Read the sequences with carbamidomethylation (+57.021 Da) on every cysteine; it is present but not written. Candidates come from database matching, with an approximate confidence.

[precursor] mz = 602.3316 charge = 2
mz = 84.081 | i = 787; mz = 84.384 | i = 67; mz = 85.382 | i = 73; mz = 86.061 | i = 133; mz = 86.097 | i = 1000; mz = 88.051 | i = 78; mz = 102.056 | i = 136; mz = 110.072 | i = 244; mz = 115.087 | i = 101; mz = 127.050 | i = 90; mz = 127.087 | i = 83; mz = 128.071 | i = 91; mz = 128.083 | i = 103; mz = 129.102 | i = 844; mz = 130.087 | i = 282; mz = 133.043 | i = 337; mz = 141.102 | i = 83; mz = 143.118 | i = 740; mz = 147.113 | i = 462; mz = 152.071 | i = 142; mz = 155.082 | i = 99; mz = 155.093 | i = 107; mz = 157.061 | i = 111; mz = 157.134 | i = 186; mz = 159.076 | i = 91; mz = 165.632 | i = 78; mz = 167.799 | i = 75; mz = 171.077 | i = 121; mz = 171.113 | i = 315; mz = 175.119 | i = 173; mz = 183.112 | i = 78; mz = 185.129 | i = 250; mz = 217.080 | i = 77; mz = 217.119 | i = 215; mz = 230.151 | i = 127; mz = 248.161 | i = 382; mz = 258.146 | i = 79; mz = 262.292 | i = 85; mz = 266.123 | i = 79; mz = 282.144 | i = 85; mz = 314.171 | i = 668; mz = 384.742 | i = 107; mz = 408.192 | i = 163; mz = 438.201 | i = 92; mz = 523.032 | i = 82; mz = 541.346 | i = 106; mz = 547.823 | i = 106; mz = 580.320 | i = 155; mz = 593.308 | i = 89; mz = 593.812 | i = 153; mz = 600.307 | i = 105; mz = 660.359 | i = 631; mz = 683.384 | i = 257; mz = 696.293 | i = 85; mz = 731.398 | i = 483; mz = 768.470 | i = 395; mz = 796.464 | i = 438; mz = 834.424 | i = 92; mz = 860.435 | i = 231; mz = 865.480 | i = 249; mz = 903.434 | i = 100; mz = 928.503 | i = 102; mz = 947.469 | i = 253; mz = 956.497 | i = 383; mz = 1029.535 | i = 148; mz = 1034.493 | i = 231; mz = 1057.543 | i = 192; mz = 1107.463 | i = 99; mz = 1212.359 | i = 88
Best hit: LAVRENICTK (99%)
Modifications: only the fixed ones
Formula: C50H90N16O16S
Calculated monoisotopic mass: 1202.6441 Da
Error: +3.7 ppm
Bond coverage: 5 of 9
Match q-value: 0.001
Observed mass: 1202.649 Da
Order taken from the database: L1-A2, V3-N6
Fragment ions: imm. K-NH3 84.081, imm. L/I 86.097, imm. E 102.056, y1-H2O+ 129.102, y1-NH3+ 130.087, imm. C(cam) 133.043, y1+ 147.113, a2+ 157.134, b2+ 185.129, y2-H2O+ 230.151, y2+ 248.161, y3+ 408.192, precursor-NH3++ 593.812, b6+ 683.384, a7+ 768.470, b7+ 796.464, y7-NH3+ 903.434, a8+ 928.503, b8+ 956.497, b9+ 1057.543
Probable second peptide in the scan: GLSSEAPESTVK, charge 2, m/z 602.81; its peaks: b2+ 171.113, b3+ 258.146, y6+ 660.359, y7+ 731.398, y8+ 860.435, y9+ 947.469, y10+ 1034.493

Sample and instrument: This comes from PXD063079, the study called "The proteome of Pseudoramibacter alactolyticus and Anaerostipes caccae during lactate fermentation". Species listed for the study: Anaerostipes caccae and Pseudoramibacter alactolyticus. Conditions of this sample: material: cells; time: mid-exponential phase. The peptides result from digestion with trypsin. The peptide ions were fragmented by HCD; the mass spectrometer was Q Exactive.